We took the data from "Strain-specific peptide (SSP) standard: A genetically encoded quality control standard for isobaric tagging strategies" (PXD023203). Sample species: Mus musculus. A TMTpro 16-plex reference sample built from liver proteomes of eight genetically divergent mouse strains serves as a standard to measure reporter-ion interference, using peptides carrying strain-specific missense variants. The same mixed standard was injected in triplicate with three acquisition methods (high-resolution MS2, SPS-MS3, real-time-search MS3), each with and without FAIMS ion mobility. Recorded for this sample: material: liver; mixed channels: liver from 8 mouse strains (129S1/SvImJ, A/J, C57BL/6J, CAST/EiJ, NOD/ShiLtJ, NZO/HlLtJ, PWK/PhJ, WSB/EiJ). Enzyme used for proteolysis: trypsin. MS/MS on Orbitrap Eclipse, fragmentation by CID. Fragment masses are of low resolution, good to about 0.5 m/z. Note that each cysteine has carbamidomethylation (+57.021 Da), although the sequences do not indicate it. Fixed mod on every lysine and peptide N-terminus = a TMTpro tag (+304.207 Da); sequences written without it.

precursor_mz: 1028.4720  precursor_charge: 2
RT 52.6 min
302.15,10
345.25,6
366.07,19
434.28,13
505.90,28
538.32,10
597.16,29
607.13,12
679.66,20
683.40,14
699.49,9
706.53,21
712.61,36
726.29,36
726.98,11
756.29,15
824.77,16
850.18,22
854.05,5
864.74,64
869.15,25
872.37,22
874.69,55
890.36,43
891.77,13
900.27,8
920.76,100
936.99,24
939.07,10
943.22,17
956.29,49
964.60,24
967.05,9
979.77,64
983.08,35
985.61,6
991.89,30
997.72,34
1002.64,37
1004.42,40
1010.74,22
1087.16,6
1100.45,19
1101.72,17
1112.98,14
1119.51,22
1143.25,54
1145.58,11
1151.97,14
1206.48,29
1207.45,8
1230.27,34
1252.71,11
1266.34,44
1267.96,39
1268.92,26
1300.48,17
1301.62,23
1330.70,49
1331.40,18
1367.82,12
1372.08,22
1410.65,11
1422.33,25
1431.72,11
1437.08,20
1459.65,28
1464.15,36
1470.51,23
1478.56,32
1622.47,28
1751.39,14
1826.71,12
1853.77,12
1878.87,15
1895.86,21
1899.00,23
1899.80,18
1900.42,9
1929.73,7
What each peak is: y7 = 850.18, y9 +YS = 1100.45, y11 +VM = 1330.70, y12 +E = 1459.65, y13 +Y = 1622.47, b1 +E = 434.28, b2 +Y = 597.16, b3 +E = 726.29, b5 +VM = 956.29, b6 +Y = 1119.51, b7 +S = 1206.48, a13 = 1853.77, b7 isotope = 1207.45
Hits:
1. EYEVMYSPSCETTR | 99%
Elemental formula: C81[13C]7H135N19[15N]2O31S2 | Precursor mass error: +2.2 ppm | Share of listed intensity explained: 18% | Source protein: La-related protein 4 (Larp4, Q8BWW4)